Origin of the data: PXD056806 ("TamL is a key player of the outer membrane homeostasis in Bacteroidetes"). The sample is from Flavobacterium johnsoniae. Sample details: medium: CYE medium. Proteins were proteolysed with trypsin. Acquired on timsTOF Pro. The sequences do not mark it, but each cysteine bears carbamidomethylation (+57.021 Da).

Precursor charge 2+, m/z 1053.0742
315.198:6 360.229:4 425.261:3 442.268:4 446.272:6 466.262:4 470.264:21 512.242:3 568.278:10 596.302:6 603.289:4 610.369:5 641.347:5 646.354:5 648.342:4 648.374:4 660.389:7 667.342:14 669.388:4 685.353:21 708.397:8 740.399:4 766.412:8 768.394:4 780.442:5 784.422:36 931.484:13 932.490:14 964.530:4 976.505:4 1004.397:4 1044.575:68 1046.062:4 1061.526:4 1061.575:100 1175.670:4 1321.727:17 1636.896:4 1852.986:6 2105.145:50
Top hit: AALDVSQVFLPGQAYVALSR [0.90]
Mods: none | Calculated mass: 2104.1317 Da | Matched intensity: 77% | Cleavages seen: 8 of 19 | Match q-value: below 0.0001 | Measured neutral mass: 2104.134 Da
Peak labels: 360.229 -> int(VFL) | 442.268 -> a(5) | 446.272 -> y(4) | 470.264 -> b(5) | 667.342 -> b(7)-H2O | 685.353 -> b(7) | 708.397 -> y(6) | 766.412 -> b(8)-H2O | 784.422 -> b(8) | 931.484 -> b(9) | 932.490 -> b(9) M+1 | 964.530 -> y(9) | 1044.575 -> b(10) | 1061.575 -> y(10) | 1321.727 -> y(12) | 2105.145 -> prec